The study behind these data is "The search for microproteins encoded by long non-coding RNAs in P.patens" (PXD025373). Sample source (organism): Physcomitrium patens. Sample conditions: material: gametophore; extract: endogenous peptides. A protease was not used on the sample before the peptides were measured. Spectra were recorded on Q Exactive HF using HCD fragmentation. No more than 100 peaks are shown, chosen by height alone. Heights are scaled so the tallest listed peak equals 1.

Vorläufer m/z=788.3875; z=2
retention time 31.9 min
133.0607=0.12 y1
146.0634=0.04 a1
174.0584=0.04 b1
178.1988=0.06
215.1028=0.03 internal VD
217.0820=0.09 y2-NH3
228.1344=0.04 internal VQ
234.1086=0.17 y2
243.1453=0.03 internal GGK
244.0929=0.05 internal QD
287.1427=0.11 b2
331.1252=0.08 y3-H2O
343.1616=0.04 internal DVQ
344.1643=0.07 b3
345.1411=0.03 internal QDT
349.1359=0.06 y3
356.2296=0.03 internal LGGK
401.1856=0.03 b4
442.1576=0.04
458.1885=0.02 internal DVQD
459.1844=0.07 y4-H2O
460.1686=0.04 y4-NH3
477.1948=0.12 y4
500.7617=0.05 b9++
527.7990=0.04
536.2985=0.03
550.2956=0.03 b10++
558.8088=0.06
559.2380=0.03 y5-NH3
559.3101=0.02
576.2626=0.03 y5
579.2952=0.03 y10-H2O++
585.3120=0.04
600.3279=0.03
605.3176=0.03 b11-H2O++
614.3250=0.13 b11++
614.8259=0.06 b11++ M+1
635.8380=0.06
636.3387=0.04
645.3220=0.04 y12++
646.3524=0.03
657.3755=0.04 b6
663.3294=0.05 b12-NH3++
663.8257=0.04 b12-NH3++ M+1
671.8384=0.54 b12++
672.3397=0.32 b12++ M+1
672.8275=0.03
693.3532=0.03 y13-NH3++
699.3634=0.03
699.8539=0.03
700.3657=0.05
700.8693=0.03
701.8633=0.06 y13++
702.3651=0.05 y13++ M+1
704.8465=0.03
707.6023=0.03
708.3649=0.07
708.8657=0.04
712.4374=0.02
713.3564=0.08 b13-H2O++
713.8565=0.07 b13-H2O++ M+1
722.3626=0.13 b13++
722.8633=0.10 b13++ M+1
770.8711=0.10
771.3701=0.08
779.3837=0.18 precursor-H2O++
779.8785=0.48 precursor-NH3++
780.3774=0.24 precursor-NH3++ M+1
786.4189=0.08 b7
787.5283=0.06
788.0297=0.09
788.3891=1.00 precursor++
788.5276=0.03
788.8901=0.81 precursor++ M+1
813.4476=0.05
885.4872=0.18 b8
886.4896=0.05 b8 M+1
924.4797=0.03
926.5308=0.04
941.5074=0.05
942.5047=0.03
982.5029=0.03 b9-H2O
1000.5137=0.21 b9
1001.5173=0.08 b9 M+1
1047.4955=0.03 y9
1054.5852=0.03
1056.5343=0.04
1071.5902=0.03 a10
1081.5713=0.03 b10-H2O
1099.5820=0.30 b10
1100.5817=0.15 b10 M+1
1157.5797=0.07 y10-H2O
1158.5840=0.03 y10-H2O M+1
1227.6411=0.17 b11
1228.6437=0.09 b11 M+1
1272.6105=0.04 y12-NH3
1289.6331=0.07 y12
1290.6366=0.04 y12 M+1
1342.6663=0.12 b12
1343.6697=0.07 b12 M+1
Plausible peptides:
* [Acetyl]-MLGGKKEVDVQDTN 0.99
Mods: acetylation on the N-terminus | Elemental formula: C65H110N18O25S | Calculated monoisotopic mass: 1574.7610 Da | Precursor error: -0.4 ppm | Share of listed intensity explained: 85% | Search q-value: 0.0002 | Precursor neutral mass: 1574.760 Da | Order not fixed by the main ion series: none